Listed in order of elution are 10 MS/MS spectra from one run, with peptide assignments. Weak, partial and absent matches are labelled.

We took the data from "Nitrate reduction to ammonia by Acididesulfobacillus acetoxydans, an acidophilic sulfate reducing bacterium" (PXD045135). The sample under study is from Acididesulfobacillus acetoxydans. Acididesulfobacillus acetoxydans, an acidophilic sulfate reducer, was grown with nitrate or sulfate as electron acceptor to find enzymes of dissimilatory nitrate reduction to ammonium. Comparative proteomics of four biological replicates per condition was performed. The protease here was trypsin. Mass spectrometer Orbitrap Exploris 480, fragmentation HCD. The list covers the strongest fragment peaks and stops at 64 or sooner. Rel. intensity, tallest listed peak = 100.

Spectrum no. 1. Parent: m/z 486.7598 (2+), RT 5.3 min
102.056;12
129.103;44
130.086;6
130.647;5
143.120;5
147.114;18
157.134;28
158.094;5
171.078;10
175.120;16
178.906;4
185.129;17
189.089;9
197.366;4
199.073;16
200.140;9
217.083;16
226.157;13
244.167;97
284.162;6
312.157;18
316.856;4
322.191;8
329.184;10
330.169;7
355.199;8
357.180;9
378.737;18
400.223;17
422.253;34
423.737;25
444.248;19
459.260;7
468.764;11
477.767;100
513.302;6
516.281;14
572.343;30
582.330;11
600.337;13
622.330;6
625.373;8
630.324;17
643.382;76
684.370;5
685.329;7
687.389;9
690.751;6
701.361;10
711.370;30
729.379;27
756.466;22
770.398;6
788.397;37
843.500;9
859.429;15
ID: LASANGPTGGK [99%]
Interpreted peaks: 129.10 (y1-H2O), 130.09 (y1-NH3), 147.11 (y1), 157.13 (a2), 185.13 (b2), 244.17 (a3), 459.26 (y5), 516.28 (y6), 630.32 (y7), 701.36 (y8), 788.40 (y9), 859.43 (y10)

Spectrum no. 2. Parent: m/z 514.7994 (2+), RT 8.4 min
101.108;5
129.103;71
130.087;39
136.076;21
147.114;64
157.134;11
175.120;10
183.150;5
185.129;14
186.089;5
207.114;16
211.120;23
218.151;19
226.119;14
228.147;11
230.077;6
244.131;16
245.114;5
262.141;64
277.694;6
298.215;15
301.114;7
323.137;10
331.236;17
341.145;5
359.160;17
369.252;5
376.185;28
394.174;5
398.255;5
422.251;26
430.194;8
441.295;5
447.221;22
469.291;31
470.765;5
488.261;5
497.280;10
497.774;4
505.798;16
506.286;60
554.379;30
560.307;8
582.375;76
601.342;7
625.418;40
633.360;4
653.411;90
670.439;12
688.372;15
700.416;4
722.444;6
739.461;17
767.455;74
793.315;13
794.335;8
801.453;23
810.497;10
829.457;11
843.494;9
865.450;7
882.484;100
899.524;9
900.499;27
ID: ARLGALANDK [99%]
Interpreted peaks: 101.11 (imm. K), 129.10 (y1-H2O), 130.09 (y1-NH3), 147.11 (y1), 157.13 (internal AL-CO), 185.13 (internal AL), 186.09 (internal AN), 211.12 (b2-NH3), 228.15 (b2), 230.08 (internal ND), 244.13 (y2-H2O), 245.11 (y2-NH3), 262.14 (y2), 301.11 (internal AND), 359.16 (y3-NH3), 376.19 (y3), 398.26 (b4), 430.19 (y4-NH3), 441.30 (a5), 447.22 (y4), 469.29 (b5), 470.77 (y9-NH3²⁺), 505.80 (precursor-H2O²⁺), 506.29 (precursor-NH3²⁺), 554.38 (a6), 560.31 (y5), 582.38 (b6), 625.42 (a7), 653.41 (b7), 688.37 (y7), 739.46 (a8), 767.46 (b8), 801.45 (y8), 865.45 (b9-NH3), 882.48 (b9)
Likely co-fragmented peptide: AQEVLNQAR, charge 2, m/z 514.78; its peaks: 175.12 (y1), 488.26 (y4), 601.34 (y5), 700.42 (y6), 829.46 (y7)

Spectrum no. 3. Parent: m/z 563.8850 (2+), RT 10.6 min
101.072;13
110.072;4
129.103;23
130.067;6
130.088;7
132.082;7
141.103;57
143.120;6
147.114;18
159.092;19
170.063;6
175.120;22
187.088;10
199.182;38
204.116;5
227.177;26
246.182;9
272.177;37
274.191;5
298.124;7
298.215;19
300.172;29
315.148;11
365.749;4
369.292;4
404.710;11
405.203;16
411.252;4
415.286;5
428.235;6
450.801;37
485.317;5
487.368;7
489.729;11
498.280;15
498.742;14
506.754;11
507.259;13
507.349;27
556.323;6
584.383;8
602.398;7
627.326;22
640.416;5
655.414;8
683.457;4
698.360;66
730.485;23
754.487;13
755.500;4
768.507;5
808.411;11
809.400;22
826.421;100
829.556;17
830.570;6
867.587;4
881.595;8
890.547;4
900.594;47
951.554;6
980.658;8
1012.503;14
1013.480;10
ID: LLAVKDKIVK [99%]
Interpreted peaks: 129.10 (y1-H2O), 130.09 (y1-NH3), 147.11 (y1), 199.18 (a2), 227.18 (b2), 246.18 (y2), 298.22 (b3), 365.75 (y6²⁺), 415.29 (y7²⁺), 450.80 (y8²⁺), 487.37 (y4), 507.35 (y9²⁺), 584.38 (y5-H2O), 602.40 (y5), 640.42 (b6), 730.49 (y6), 768.51 (b7), 829.56 (y7), 881.60 (b8), 900.59 (y8), 980.66 (b9)
Likely co-fragmented peptide: IWQAESHVR, charge 2, m/z 563.30; its peaks: 175.12 (y1), 274.19 (y2), 300.17 (b2), 411.25 (y3), 428.24 (b3), 498.28 (y4), 627.33 (y5), 698.36 (y6), 826.42 (y7), 1012.50 (y8)

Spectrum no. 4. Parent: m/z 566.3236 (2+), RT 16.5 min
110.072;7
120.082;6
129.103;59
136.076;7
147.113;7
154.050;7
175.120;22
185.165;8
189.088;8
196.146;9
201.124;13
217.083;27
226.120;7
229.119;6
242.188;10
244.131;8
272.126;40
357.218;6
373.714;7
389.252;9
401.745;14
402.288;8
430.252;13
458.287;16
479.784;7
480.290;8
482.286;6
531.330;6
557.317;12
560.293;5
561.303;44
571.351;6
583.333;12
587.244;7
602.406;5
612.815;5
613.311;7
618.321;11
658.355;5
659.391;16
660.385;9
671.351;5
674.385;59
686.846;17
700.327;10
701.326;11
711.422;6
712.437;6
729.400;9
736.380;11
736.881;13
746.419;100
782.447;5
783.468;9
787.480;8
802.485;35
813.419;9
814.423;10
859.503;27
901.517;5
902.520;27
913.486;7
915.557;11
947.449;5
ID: SEIKIGDTLR [99%]
Interpreted peaks: 175.12 (y1), 189.09 (a2), 217.08 (b2), 389.25 (y3), 401.75 (y7²⁺), 458.29 (y8²⁺), 557.32 (precursor-H2O²⁺), 561.30 (y5), 571.35 (b5), 674.39 (y6), 802.49 (y7), 915.56 (y8)

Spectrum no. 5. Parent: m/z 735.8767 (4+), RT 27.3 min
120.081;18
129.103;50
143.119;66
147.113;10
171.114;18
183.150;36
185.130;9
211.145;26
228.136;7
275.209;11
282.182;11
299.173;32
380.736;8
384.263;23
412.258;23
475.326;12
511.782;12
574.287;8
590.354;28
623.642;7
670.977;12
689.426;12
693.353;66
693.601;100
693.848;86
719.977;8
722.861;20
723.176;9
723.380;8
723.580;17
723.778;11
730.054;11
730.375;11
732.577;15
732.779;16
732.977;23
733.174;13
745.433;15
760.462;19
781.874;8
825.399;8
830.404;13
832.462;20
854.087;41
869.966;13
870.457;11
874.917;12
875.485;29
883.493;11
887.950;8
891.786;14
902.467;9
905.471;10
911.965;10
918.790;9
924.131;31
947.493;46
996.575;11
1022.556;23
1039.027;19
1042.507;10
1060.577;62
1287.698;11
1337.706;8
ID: GLPLAYNKDMQEDKESVFDAVDTVKK [99%]
Interpreted peaks: 120.08 (imm. F), 129.10 (y1-H2O), 143.12 (a2), 147.11 (y1), 171.11 (b2), 275.21 (y2), 282.18 (internal PLA), 380.74 (y7²⁺), 475.33 (y4), 511.78 (y9²⁺), 590.35 (y5), 689.43 (y6), 693.35 (y24⁴⁺), 693.60 (y24⁴⁺ 13C), 693.85 (y24⁴⁺ 13C2), 760.46 (y7), 830.40 (y21³⁺), 854.09 (y22³⁺), 875.49 (y8), 891.79 (y23³⁺), 924.13 (y24³⁺), 1022.56 (y9), 1042.51 (y18²⁺), 1337.71 (y12)
Likely co-fragmented peptide: LAGGIIDSPVLM[Oxidation]AAK, charge 2, m/z 736.42; its peaks: 185.13 (b2), 299.17 (b4), 412.26 (b5), 745.43 (y7), 832.46 (y8), 947.49 (y9), 1060.58 (y10), 1287.70 (y13)

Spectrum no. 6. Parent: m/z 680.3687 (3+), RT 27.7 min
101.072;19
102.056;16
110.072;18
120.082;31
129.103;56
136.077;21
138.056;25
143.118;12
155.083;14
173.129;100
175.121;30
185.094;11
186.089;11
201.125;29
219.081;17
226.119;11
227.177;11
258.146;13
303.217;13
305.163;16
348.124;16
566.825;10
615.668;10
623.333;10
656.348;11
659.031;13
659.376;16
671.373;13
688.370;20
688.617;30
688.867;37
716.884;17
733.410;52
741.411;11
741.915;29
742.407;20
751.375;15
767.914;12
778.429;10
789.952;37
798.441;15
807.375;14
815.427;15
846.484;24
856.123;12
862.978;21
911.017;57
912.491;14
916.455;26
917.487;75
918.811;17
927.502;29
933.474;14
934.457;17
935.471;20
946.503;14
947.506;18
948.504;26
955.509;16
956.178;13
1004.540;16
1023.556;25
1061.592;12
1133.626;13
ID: AM[Oxidation]ELIGYLKEDSSKLVAR [90%]
Interpreted peaks: 102.06 (imm. E), 136.08 (imm. Y), 155.08 (b2-CH4SO), 175.12 (y1), 219.08 (b2), 348.12 (b3), 566.83 (y10²⁺), 733.41 (y13²⁺), 789.95 (y14²⁺), 846.48 (y15²⁺), 911.02 (y16²⁺), 1004.54 (y9)

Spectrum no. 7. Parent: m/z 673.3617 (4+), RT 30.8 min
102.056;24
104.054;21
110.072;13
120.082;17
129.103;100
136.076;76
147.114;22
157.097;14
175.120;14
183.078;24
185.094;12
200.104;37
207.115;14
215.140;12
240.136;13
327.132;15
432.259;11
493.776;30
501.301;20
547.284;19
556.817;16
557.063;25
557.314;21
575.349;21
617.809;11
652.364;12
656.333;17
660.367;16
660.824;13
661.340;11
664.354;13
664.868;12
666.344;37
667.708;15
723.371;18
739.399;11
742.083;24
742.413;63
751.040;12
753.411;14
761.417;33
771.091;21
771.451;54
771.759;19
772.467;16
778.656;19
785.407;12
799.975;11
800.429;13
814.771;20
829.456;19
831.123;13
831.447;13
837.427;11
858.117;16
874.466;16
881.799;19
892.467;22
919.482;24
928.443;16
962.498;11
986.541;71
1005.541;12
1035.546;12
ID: AQGYSVGKSLLEEDKVPLAQDLMAK [60%]
Interpreted peaks: 102.06 (imm. E), 104.05 (imm. M), 129.10 (y1-H2O), 136.08 (imm. Y), 147.11 (y1), 183.08 (b2-NH3), 200.10 (b2), 493.78 (y9²⁺), 664.87 (y12²⁺), 785.41 (y14-NH3²⁺), 831.12 (y23³⁺), 892.47 (b17-H2O²⁺), 986.54 (y9), 1005.54 (y18-H2O²⁺)

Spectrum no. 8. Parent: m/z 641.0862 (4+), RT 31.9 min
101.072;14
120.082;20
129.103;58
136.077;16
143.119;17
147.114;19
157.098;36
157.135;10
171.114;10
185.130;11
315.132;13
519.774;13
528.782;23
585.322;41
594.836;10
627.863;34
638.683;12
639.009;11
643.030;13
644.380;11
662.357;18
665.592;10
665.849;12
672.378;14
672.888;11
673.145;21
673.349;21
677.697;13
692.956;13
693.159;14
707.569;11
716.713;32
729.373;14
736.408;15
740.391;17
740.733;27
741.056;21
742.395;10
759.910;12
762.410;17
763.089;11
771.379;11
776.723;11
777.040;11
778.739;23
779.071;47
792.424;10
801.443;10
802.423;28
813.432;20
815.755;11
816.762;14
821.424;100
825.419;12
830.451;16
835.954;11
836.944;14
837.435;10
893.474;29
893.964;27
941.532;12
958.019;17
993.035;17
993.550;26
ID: VGADAYAKDAQQGVELARQWSAVK [99%]
Interpreted peaks: 101.07 (imm. Q), 129.10 (a2), 136.08 (imm. Y), 147.11 (y1), 157.10 (b2), 315.13 (internal DAQ), 585.32 (y10-H2O²⁺), 638.68 (y17³⁺), 662.36 (y18³⁺), 672.38 (y12²⁺), 716.71 (y19³⁺), 736.41 (y13²⁺), 740.39 (y20³⁺), 778.74 (y21³⁺), 779.07 (y21³⁺ 13C), 802.42 (y22³⁺), 821.42 (y23³⁺), 835.95 (y15²⁺), 893.47 (y16²⁺), 993.04 (y18²⁺)

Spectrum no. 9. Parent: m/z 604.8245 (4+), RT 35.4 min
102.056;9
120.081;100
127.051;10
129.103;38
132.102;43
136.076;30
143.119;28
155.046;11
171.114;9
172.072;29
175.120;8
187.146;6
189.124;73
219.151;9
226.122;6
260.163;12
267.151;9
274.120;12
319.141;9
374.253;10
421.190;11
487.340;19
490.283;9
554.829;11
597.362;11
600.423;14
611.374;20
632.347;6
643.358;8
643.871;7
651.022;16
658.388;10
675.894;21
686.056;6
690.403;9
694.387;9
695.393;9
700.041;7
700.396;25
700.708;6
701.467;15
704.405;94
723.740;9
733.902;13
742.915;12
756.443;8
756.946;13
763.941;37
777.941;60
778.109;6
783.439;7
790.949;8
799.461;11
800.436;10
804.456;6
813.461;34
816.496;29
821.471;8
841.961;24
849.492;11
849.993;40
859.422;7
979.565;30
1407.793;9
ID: GNFFGADKISGETLYDTILARK [90%]
Interpreted peaks: 102.06 (imm. E), 120.08 (imm. F), 129.10 (y1-H2O), 136.08 (imm. Y), 155.05 (b2-NH3), 172.07 (b2), 319.14 (b3), 374.25 (y3), 487.34 (y4), 490.28 (y8²⁺), 600.42 (y5), 651.02 (y18³⁺), 700.04 (y19³⁺), 701.47 (y6), 733.90 (y13²⁺), 799.46 (y7-NH3), 816.50 (y7), 979.57 (y8)

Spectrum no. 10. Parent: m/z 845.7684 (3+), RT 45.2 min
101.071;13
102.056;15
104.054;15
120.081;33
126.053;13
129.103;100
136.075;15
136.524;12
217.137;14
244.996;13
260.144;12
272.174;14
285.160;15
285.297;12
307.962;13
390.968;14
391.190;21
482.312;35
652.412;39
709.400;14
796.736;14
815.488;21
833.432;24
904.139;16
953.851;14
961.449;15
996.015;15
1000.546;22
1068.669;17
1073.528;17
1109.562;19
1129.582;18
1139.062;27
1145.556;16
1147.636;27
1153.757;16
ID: MKMFEYMGKELFGQYGLPIPR [90%]
Interpreted peaks: 101.07 (imm. Q), 102.06 (imm. E), 104.05 (imm. M), 120.08 (imm. F), 136.08 (imm. Y), 260.14 (b2), 272.17 (y2), 391.19 (b3), 482.31 (y4), 652.41 (y6), 815.49 (y7), 1000.55 (y9), 1129.58 (y19-H2O²⁺), 1147.64 (y10)